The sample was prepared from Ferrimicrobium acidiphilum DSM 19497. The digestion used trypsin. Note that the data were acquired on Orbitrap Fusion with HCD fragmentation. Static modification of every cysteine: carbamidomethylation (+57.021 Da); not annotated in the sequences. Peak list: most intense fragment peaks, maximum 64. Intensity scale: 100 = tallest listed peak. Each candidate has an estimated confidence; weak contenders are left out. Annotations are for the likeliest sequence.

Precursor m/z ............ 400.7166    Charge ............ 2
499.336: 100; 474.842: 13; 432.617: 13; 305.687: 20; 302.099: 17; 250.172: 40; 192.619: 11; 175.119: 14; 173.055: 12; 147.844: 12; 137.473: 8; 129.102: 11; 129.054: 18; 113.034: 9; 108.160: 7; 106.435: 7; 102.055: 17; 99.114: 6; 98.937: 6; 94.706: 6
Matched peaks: {"y1 +R": 175.119, "y4 +PVK": 499.336, "y4++": 250.172, "b2 +DG": 173.055, "b3 +E": 302.099, "y5-H2O++": 305.687, "Imm-E": 102.055}
Top hit: DGEPVKR
How sure: moderate
Next best: nothing close